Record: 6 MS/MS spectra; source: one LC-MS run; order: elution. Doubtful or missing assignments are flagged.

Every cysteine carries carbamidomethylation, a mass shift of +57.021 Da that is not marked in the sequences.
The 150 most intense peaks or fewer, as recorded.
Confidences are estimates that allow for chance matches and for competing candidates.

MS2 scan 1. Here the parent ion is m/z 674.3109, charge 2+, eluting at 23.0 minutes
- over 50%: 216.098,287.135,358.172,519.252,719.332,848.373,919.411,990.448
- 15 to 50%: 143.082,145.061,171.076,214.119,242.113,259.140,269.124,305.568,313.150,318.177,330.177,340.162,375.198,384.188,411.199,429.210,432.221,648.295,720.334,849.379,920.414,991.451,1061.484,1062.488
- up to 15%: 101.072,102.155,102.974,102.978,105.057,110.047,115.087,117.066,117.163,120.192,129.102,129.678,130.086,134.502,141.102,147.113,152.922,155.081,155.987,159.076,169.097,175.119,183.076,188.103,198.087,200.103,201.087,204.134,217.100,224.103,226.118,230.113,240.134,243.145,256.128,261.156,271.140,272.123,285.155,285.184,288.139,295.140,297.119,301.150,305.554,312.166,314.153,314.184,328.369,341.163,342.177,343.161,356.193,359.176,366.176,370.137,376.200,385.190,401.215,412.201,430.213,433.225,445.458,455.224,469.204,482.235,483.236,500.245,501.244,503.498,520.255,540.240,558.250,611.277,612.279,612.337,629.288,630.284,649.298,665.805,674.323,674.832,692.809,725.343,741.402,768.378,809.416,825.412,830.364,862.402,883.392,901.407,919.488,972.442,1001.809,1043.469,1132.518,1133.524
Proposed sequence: SGAAAAAEAESGGGGGK
How sure: confident
Cleavage: one end was not made by the enzyme
Peak identities:
147.113  y1
204.134  y2
261.156  y3
318.177  y4
375.198  y5
432.221  y6
519.252  y7
648.295  y8
719.332  y9
848.373  y10
919.411  y11
990.448  y12
1061.484  y13
1132.518  y14
145.061  b2
216.098  b3
287.135  b4
358.172  b5
429.210  b6
500.245  b7
629.288  b8
129.102  y1-H2O
130.086  y1-NH3
243.145  y3-H2O
301.150  y4-NH3
630.284  y8-H2O
830.364  y10-H2O
901.407  y11-H2O
972.442  y12-H2O
1043.469  y13-H2O
558.250  y14-NH3^2
198.087  b3-H2O
269.124  b4-H2O
340.162  b5-H2O
411.199  b6-H2O
482.235  b7-H2O
611.277  b8-H2O
117.066  a2
188.103  a3
259.140  a4
330.177  a5
401.215  a6
115.087  internal AA-CO
143.082  internal AA
183.076  internal AE-H2O
200.103  internal GAA
201.087  internal AE
214.119  internal AAA
271.140  internal GAAA
272.123  internal AAE
285.155  internal AAAA
343.161  internal AAAE
217.100  b3+i
288.139  b4+i
341.163  b5-H2O+i
359.176  b5+i
376.200  y5+i
412.201  b6-H2O+i
430.213  b6+i
433.225  y6+i
483.236  b7-H2O+i
520.255  y7+i
612.279  b8-H2O+i
649.298  y8+i
720.334  y9+i
849.379  y10+i
920.414  y11+i
991.451  y12+i
1062.488  y13+i
1133.524  y14+i

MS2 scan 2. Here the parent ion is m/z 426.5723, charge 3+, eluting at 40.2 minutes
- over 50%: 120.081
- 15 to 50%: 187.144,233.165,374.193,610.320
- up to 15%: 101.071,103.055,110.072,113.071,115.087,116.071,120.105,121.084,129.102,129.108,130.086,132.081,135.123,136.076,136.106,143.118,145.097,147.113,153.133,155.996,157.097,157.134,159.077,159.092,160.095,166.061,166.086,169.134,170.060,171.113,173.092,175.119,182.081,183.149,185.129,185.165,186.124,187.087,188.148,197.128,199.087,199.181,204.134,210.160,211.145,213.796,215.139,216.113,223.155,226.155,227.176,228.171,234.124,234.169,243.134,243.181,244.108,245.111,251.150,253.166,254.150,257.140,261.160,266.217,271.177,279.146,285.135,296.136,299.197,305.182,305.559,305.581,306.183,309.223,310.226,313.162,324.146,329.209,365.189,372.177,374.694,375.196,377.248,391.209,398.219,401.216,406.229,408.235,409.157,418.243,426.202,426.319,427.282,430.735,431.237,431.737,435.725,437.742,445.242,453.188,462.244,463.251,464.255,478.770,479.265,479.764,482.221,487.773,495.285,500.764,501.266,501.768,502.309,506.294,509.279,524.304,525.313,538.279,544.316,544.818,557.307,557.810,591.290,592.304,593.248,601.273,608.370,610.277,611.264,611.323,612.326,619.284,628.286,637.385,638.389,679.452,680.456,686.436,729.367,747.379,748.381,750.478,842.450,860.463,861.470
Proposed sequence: FIR[Deamidated]IHFGTTGK
How sure: fairly confident
Peak identities:
147.113  y1
204.134  y2
305.182  y3
406.229  y4
463.251  y5
610.320  y6
747.379  y7
374.193  y7^2
860.463  y8
430.735  y8^2
509.279  y9^2
261.160  b2
418.243  b3
408.235  b6^2
129.102  y1-H2O
130.086  y1-NH3
186.124  y2-H2O
445.242  y5-H2O
592.304  y6-H2O
729.367  y7-H2O
365.189  y7-H2O^2
842.450  y8-H2O
500.764  y9-NH3^2
557.307  y10-NH3^2
401.216  b3-NH3
233.165  a2
159.077  internal GT
223.155  internal IH-CO
243.181  internal IR[Deamidated]-CO
251.150  internal IH
257.140  internal HF-CO
271.177  internal IR[Deamidated]
285.135  internal HF
398.219  internal IHF
110.072  immonium H
120.081  immonium F
121.084  immonium F+i
234.169  a2+i
306.183  y3+i
374.694  y7^2+i
375.196  y7^2+2i
431.237  y8^2+i
431.737  y8^2+2i
464.255  y5+i
501.266  y9-NH3^2+i
501.768  y9-NH3^2+2i
557.810  y10-NH3^2+i
611.323  y6+i
612.326  y6+2i
748.381  y7+i
861.470  y8+i

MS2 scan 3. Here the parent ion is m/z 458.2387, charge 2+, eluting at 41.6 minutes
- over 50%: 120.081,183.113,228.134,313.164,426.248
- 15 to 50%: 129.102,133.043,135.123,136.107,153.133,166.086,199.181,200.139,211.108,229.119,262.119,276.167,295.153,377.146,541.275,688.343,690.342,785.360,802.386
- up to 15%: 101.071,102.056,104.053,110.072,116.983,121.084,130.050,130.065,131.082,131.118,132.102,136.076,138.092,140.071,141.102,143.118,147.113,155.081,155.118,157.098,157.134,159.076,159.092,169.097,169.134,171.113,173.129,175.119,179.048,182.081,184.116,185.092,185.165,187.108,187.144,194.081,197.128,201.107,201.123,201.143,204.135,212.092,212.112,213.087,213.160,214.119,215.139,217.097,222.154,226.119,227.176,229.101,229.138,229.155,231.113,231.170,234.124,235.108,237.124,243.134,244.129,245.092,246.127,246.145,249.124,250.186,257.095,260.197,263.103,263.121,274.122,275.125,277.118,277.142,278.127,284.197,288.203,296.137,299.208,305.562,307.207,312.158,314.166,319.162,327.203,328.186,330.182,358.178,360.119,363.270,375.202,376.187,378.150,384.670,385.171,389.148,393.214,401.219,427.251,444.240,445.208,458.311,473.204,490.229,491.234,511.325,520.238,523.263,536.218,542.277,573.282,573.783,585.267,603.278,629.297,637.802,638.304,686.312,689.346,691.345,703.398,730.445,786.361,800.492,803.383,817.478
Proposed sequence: LNFDLCK[Label:13C(6)]
How sure: confident
Peak identities:
153.133  y1
313.164  y2
426.248  y3
541.275  y4
688.343  y5
802.386  y6
228.134  b2
375.202  b3
490.229  b4
135.123  y1-H2O
136.107  y1-NH3
295.153  y2-H2O
296.137  y2-NH3
523.263  y4-H2O
785.360  y6-NH3
211.108  b2-NH3
358.178  b3-NH3
473.204  b4-NH3
200.139  a2
201.123  internal DL-CO
229.119  internal DL
234.124  internal NF-CO
235.108  internal FD-CO
246.127  internal LC-CO
262.119  internal NF
263.103  internal FD
274.122  internal LC
376.187  internal FDL
377.146  internal NFD
389.148  internal DLC
536.218  internal FDLC
120.081  immonium F
133.043  immonium C(cam)
121.084  immonium F+i
201.143  a2+i
212.112  b2-NH3+i
229.138  b2+i
263.121  internal NF+i
275.125  internal LC+i
314.166  y2+i
378.150  internal NFD+i
427.251  y3+i
491.234  b4+i
542.277  y4+i
689.346  y5+i
786.361  y6-NH3+i
803.383  y6+i

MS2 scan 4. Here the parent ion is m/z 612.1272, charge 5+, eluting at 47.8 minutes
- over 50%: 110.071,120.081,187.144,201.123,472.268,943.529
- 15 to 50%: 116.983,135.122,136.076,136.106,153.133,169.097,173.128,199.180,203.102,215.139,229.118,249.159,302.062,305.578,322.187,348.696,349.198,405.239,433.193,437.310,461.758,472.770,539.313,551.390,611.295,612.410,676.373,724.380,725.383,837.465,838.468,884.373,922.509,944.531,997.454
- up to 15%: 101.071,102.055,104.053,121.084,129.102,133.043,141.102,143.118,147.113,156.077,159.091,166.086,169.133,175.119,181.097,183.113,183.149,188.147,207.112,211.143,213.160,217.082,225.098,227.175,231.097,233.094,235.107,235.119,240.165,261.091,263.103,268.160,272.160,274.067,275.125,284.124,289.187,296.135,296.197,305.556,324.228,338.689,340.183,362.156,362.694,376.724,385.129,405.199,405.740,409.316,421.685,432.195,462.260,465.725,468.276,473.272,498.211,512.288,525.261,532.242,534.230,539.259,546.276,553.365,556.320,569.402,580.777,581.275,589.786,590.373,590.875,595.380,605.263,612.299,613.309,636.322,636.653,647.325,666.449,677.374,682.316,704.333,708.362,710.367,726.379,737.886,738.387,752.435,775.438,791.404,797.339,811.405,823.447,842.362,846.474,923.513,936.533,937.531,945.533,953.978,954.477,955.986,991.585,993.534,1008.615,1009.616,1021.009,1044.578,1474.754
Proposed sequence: LLSHCLLVTLASHHPADFTPAVHASLDK[Label:13C(6)]
How sure: fairly confident
Peak identities:
153.133  y1
268.160  y2
468.276  y4
539.313  y5
676.373  y6
338.689  y6^2
775.438  y7
846.474  y8
943.529  y9
472.268  y9^2
1044.578  y10
1474.754  y14
737.886  y14^2
953.978  y18^2
636.322  y18^3
227.175  b2
724.380  b6
362.694  b6^2
837.465  b7
936.533  b8
135.122  y1-H2O
136.106  y1-NH3
296.197  b3-H2O
199.180  a2
272.160  internal LAS
284.124  internal PAD
296.135  internal ASH
362.156  internal SHH
385.129  internal SHC
433.193  internal ASHH
498.211  internal LSHC
532.242  internal PADFT
110.071  immonium H
120.081  immonium F
133.043  immonium C(cam)
121.084  immonium F+i
472.770  y9^2+i
473.272  y9^2+2i
636.653  y18^3+i
677.374  y6+i
725.383  b6+i
738.387  y14^2+i
838.468  b7+i
937.531  b8+i
944.531  y9+i
945.533  y9+2i
954.477  y18^2+i

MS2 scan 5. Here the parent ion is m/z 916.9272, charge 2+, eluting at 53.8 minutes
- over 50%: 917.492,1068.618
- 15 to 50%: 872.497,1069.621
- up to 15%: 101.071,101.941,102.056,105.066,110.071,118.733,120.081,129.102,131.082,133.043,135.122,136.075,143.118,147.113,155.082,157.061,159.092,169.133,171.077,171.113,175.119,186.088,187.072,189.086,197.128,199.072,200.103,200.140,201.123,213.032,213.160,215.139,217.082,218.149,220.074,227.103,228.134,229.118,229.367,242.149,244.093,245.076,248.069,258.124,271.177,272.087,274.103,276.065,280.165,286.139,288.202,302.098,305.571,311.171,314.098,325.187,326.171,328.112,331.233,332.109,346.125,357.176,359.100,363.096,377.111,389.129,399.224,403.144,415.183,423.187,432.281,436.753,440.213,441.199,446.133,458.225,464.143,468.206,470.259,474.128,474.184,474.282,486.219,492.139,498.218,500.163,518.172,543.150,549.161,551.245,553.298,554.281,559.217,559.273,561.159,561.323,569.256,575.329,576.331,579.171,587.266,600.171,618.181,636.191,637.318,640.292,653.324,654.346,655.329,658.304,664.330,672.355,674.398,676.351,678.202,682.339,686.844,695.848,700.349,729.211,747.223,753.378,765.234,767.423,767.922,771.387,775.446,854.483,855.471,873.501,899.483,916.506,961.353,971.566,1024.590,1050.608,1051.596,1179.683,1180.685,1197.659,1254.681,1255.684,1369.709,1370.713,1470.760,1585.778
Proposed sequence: SCDTDGEPVPTVTWLR
How sure: confident
Cleavage: one end was not made by the enzyme
Peak identities:
175.119  y1
288.202  y2
474.282  y3
575.329  y4
674.398  y5
775.446  y6
872.497  y7
971.566  y8
1068.618  y9
1197.659  y10
1254.681  y11
1369.709  y12
1470.760  y13
1585.778  y14
248.069  b2
363.096  b3
464.143  b4
579.171  b5
636.191  b6
765.234  b7
961.353  b9
271.177  y2-NH3
854.483  y7-H2O
855.471  y7-NH3
1050.608  y9-H2O
1051.596  y9-NH3
676.351  y12-H2O^2
446.133  b4-H2O
561.159  b5-H2O
618.181  b6-H2O
747.223  b7-H2O
220.074  a2
169.133  internal PV-CO
187.072  internal GE
189.086  internal DT-CO
197.128  internal PV
199.072  internal DT-H2O
201.123  internal TV
217.082  internal DT
227.103  internal EP
274.103  internal TDG
276.065  internal CD
302.098  internal DGE
314.098  internal DTD-H2O
326.171  internal EPV
332.109  internal DTD
359.100  internal CDT-H2O
377.111  internal CDT
389.129  internal DTDG
399.224  internal PTVT
403.144  internal TDGE
492.139  internal CDTD
102.056  immonium E
133.043  immonium C(cam)
159.092  immonium W
576.331  y4+i
873.501  y7+i
1069.621  y9+i
1255.684  y11+i
1370.713  y12+i

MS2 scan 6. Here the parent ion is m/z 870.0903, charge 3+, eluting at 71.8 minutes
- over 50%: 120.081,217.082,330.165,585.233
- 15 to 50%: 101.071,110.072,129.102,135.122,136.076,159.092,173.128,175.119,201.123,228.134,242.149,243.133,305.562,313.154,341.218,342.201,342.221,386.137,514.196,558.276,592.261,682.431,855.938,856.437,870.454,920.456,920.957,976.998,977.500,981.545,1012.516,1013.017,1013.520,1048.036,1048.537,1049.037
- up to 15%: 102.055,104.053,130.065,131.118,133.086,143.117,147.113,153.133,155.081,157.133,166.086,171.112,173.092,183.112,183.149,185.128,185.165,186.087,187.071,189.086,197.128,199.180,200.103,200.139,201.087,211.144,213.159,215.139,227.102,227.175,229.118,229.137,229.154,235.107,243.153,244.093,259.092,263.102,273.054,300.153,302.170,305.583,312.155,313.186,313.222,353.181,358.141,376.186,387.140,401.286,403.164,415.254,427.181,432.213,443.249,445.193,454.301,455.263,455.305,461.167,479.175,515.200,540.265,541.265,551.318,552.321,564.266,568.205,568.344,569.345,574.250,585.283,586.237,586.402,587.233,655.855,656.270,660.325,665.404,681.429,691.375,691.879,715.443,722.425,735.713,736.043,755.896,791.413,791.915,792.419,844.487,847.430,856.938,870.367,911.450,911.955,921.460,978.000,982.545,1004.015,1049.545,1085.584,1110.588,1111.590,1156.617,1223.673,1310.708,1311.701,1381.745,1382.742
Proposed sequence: CELQ[Ammonia-loss]AALEEAEASLEHEEGKILR
How sure: doubtful
Not ruled out: CEIQ[Ammonia-loss]AALEEAEASLEHEEGKILR - doubtful
Peak identities for the first candidate:
175.119  y1
401.286  y3
586.402  y5
715.443  y6
844.487  y7
981.545  y8
1110.588  y9
1223.673  y10
1310.708  y11
655.855  y11^2
1381.745  y12
691.375  y12^2
755.896  y13^2
791.413  y14^2
855.938  y15^2
920.456  y16^2
976.998  y17^2
1012.516  y18^2
1048.036  y19^2
403.164  b3
514.196  b4
585.233  b5
656.270  b6
847.430  y15-NH3^2
911.450  y16-H2O^2
568.205  b5-NH3
312.155  internal SLE-H2O
330.165  internal SLE
102.055  immonium E
110.072  immonium H
515.200  b4+i
586.237  b5+i
691.879  y12^2+i
791.915  y14^2+i
792.419  y14^2+2i
856.437  y15^2+i
856.938  y15^2+2i
911.955  y16-H2O^2+i
920.957  y16^2+i
921.460  y16^2+2i
977.500  y17^2+i
978.000  y17^2+2i
982.545  y8+i
1013.017  y18^2+i
1013.520  y18^2+2i
1048.537  y19^2+i
1049.037  y19^2+2i
1049.545  y19^2+3i
1111.590  y9+i
1311.701  y11+i
1382.742  y12+i

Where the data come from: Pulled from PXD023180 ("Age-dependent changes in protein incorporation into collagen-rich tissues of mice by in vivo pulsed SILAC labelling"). The material is from Mus musculus. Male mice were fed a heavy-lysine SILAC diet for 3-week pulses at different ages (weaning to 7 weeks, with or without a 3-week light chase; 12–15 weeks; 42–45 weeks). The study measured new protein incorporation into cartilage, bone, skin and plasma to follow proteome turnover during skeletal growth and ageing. Sample details: treatment: pulsed SILAC heavy lysine diet. The protein sample was treated with trypsin for digestion. The data were collected using HCD fragmentation.